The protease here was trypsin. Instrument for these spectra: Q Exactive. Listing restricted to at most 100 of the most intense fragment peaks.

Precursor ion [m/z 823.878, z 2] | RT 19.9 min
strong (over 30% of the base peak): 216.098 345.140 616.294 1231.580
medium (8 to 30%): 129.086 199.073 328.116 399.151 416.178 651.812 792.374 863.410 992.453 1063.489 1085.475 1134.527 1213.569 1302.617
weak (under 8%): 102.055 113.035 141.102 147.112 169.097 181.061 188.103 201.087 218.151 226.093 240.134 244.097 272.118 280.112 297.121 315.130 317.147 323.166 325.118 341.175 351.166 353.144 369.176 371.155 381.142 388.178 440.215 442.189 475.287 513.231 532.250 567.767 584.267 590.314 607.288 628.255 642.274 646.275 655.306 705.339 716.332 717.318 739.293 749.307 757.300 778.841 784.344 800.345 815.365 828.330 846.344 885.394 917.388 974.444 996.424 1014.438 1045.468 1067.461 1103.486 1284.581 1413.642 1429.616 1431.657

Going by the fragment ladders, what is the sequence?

Precursor (2+) at m/z 823.878: neutral mass 1645.741 Da.

y ladder as read from the C-terminus, with water plus a proton (19.018) as the base:
y1 147.112: +128.094 = K
y2 218.151: +71.039 = A
y4 475.287: +257.136 = possibly A + W, or E + K, or R + T
y5 590.314: +115.027 = D
y6 705.339: +115.025 = D
y7 792.374: +87.035 = S
y8 863.410: +71.036 = A
y9 992.453: +129.043 = E
y10 1063.489: +71.036 = A
y11 1134.527: +71.038 = A
y12 1231.580: +97.053 = P
y13 1302.617: +71.037 = A
y14 1431.657: +129.040 = E
Step from the final y ion to the whole peptide (MH+): 215.09 = possibly N + T, or Q + S

From a start of one proton (1.007), the b ions read from the N-terminal end:
b2 216.098: +215.091 = possibly N + T, or Q + S
b3 345.140: +129.042 = E
b4 416.178: +71.038 = A
b5 513.231: +97.053 = P
b6 584.267: +71.036 = A
b7 655.306: +71.039 = A
b8 784.344: +129.038 = E
b? 1429.616: +645.272 = a gap of unknown composition
How far from the last b ion to MH+ minus water? 199.12 = possibly A + K

Reading, N- to C-terminus: <gap 215.091>EAPAAEASDD<gap 257.136>AK (unresolved stretches are given as masses).

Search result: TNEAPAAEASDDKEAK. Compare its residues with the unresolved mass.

TN accounts for the 215.091 gap (calc. 215.091).
KE accounts for the 257.136 gap (calc. 257.138).
Calculated mass 1645.743 Da; observed 1645.741 Da.

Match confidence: 0.99
Ions assigned: 147.112 [y1], 218.151 [y2], 475.287 [y4], 590.314 [y5], 705.339 [y6], 792.374 [y7], 863.410 [y8], 992.453 [y9], 1063.489 [y10], 532.250 [y10 2+], 1134.527 [y11], 567.767 [y11 2+], 1231.580 [y12], 616.294 [y12 2+], 1302.617 [y13], 651.812 [y13 2+], 1431.657 [y14], 716.332 [y14 2+], 216.098 [b2], 345.140 [b3], 416.178 [b4], 513.231 [b5], 584.267 [b6], 655.306 [b7], 784.344 [b8], 1429.616 [b14], 974.444 [y9-H2O], 1213.569 [y12-H2O], 607.288 [y12-H2O 2+], 1413.642 [y14-H2O], 199.073 [b2-NH3], 328.116 [b3-NH3], 399.151 [b4-NH3], 642.274 [b13-NH3 2+], 188.103 [a2], 317.147 [a3], 815.365 [p-NH3 2+], 141.102 [internal-AP-CO], 169.097 [internal-AP], 201.087 [internal-EA], 240.134 [internal-APA], 297.121 [internal-NEA-H2O], 315.130 [internal-NEA], 369.176 [internal-EAPA], 440.215 [internal-PAAEA], 102.055 [imm E]